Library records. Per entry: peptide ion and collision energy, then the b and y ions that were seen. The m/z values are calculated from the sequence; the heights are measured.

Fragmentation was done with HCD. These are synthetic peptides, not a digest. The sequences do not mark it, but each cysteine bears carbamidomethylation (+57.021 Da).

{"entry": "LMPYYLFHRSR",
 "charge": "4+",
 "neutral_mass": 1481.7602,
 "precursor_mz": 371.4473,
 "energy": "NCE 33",
 "peak_list": [[175.1190, 67.0, "y1"], [209.6297, 2.0, "y3^2+"], [245.1318, 12.0, "b2"], [262.1510, 11.0, "y2"], [278.1591, 16.0, "y4^2+"], [342.1846, 3.0, "b3"], [351.6934, 44.0, "y5^2+"], [408.2354, 42.0, "y6^2+"], [418.2521, 4.0, "y3"], [489.7670, 81.0, "y7^2+"], [555.3110, 6.0, "y4"], [571.2987, 100.0, "y8^2+"], [611.3155, 3.0, "b9^2+"], [619.8251, 10.0, "y9^2+"], [685.3453, 24.0, "y10^2+"], [702.3794, 7.0, "y5"], [815.4635, 6.0, "y6"]]}

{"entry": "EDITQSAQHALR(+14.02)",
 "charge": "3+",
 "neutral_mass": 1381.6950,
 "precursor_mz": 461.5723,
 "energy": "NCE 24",
 "peak_list": [[189.1346, 3.0, "y1"], [245.0768, 9.0, "b2"], [255.6610, 2.0, "y4^2+"], [302.2187, 3.0, "y2"], [319.6903, 3.0, "y5^2+"], [355.2088, 6.0, "y6^2+"], [373.2558, 4.0, "y3"], [398.7249, 59.0, "y7^2+"], [462.7541, 34.0, "y8^2+"], [510.3147, 7.0, "y4"], [513.2780, 100.0, "y9^2+"], [569.8200, 21.0, "y10^2+"], [627.3335, 8.0, "y11^2+"], [638.3733, 4.0, "y5"], [709.4104, 3.0, "y6"], [796.4424, 8.0, "y7"], [924.5010, 1.0, "y8"]]}

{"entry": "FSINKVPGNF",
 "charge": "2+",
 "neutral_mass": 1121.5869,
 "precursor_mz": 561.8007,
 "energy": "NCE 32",
 "peak_list": [[166.0863, 20.0, "y1"], [235.1077, 25.0, "b2"], [280.1292, 12.0, "y2"], [337.1506, 5.0, "y3"], [434.2034, 100.0, "y4"], [462.2347, 5.0, "b4"], [479.2613, 3.0, "b9^2+"], [533.2719, 12.0, "y5"], [590.3297, 11.0, "b5"], [661.3668, 10.0, "y6"], [689.3981, 45.0, "b6"], [775.4097, 15.0, "y7"], [843.4723, 6.0, "b8"], [888.4938, 8.0, "y8"], [957.5153, 4.0, "b9"], [975.5258, 5.0, "y9"]]}

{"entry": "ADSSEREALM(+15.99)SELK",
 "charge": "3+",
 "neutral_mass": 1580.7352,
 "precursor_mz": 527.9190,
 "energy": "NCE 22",
 "peak_list": [[147.1128, 2.0, "y1"], [187.0713, 25.0, "b2"], [260.1969, 3.0, "y2"], [274.1034, 3.0, "b3"], [312.1571, 1.0, "y5^2+"], [368.6991, 3.0, "y6^2+"], [388.1645, 1.0, "b7^2+"], [423.6830, 2.0, "b8^2+"], [476.2715, 4.0, "y4"], [480.2251, 2.0, "b9^2+"], [546.7896, 3.0, "y9^2+"], [553.7428, 1.0, "b10^2+"], [611.3108, 9.0, "y10^2+"], [623.3069, 9.0, "y5"], [654.8268, 18.0, "y11^2+"], [698.3428, 100.0, "y12^2+"], [736.3909, 5.0, "y6"], [755.8563, 28.0, "y13^2+"], [846.3588, 2.0, "b8"]]}

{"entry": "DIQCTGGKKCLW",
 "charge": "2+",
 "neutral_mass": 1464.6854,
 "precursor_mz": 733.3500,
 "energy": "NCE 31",
 "peak_list": [[205.0972, 43.8, "y1"], [229.1183, 93.8, "b2"], [318.1812, 40.6, "y2"], [357.1768, 100.0, "b3"], [424.7260, 3.1, "y7^2+"], [475.2498, 9.4, "y8^2+"], [478.2119, 12.5, "y3"], [494.7477, 34.4, "b9^2+"], [555.2651, 46.9, "y9^2+"], [574.7630, 31.2, "b10^2+"], [606.3068, 43.8, "y4"], [619.2944, 90.6, "y10^2+"], [631.3050, 56.2, "b11^2+"], [675.8365, 40.6, "y11^2+"], [732.2981, 3.1, "b7"], [734.4018, 12.5, "y5"], [791.4233, 25.0, "y6"], [848.4447, 75.0, "y7"], [860.3931, 3.1, "b8"], [949.4924, 68.8, "y8"], [988.4880, 25.0, "b9"], [1109.5231, 90.6, "y9"], [1148.5187, 9.4, "b10"], [1237.5817, 12.5, "y10"], [1261.6028, 6.2, "b11"]]}

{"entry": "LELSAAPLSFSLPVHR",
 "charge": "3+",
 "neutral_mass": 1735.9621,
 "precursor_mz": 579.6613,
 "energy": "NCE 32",
 "peak_list": [[175.1190, 13.0, "y1"], [243.1339, 79.0, "b2"], [254.6532, 11.0, "y4^2+"], [311.1952, 1.0, "y5^2+"], [312.1779, 7.0, "y2"], [356.2180, 5.0, "b3"], [411.2463, 4.0, "y3"], [428.2454, 1.0, "y7^2+"], [443.2500, 2.0, "b4"], [471.7614, 4.0, "y8^2+"], [508.2990, 100.0, "y4"], [528.3035, 2.0, "y9^2+"], [576.8298, 74.0, "y10^2+"], [585.3243, 8.0, "b6"], [612.3484, 20.0, "y11^2+"], [621.3831, 24.0, "y5"], [647.8669, 4.0, "y12^2+"], [682.3770, 2.0, "b7"], [691.3830, 12.0, "y13^2+"], [708.4152, 34.0, "y6"], [747.9250, 9.0, "y14^2+"], [812.4463, 2.0, "y15^2+"], [855.4835, 22.0, "y7"], [882.4931, 2.0, "b9"], [942.5156, 41.0, "y8"], [1055.5996, 12.0, "y9"], [1116.5935, 1.0, "b11"], [1152.6523, 55.0, "y10"], [1223.6896, 3.0, "y11"], [1294.7267, 2.0, "y12"], [1381.7587, 1.0, "y13"]]}